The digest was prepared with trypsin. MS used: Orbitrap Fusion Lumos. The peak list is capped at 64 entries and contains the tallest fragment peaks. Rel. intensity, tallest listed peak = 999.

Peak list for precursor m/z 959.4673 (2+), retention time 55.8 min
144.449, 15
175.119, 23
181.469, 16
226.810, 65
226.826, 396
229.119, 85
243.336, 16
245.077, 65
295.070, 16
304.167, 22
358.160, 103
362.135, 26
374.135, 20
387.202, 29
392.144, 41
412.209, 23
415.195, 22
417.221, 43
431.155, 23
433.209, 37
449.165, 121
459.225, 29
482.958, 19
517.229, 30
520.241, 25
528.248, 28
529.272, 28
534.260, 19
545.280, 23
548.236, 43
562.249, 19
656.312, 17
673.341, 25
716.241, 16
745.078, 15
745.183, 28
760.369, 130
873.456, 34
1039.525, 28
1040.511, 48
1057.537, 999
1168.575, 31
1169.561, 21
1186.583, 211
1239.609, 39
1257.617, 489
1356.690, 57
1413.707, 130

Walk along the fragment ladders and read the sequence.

Precursor m/z = 959.4673, charge = 2+, neutral mass = 1916.920 Da.

y series | from C-terminus | start H2O + H+ (19.018):
y1 175.119: +156.101 = R
y ion 417.221: +242.102 = a gap that could be N + Q
y ion 545.280: +128.059 = Q
y ion 673.341: +128.061 = Q
y ion 760.369: +87.028 = S
y ion 873.456: +113.087 = L/I
y ion 1057.537: +184.081 = a gap that could be P + S
y ion 1186.583: +129.046 = E
y ion 1257.617: +71.034 = A
y ion 1356.690: +99.073 = V
y ion 1413.707: +57.017 = G
From the last y ion to the intact peptide (MH+): 504.22 = a gap, not read here

b ladder, read from the N-terminal end, beginning with a proton (1.007):
b2 229.119: +228.112 = a gap that could be D + L/I, or E + V, or M + P
b3 358.160: +129.041 = E
b5 562.249: +204.089 = a gap that could be F + G

Joining the ladders at b 358.160 and y 1413.707: 147.07 = F

Partial sequence: <228.112>EFGVAE<184.081>LSQQ<242.102>R. L = Leu or Ile.

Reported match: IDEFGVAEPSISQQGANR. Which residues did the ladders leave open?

228.112 Da is ID, whose residues add up to 228.111.
184.081 Da is PS, whose residues add up to 184.085.
242.102 Da is GAN, whose residues add up to 242.102.
Whole peptide: calculated 1916.923 Da, measured 1916.920.

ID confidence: 0.99
Annotated peaks:
175.119  y1
229.119  b2
245.077  internal DE
304.167  internal FGV
358.160  b3
374.135  internal DEF-H2O
392.144  internal DEF
417.221  y4
433.209  internal EFGV
449.165  internal DEFG
528.248  y5-NH3
529.272  y10++
545.280  y5
562.249  b5
656.312  y6-NH3
673.341  y6
760.369  y7
873.456  y8
1039.525  y10-H2O
1040.511  y10-NH3
1057.537  y10
1168.575  y11-H2O
1169.561  y11-NH3
1186.583  y11
1239.609  y12-H2O
1257.617  y12
1356.690  y13
1413.707  y14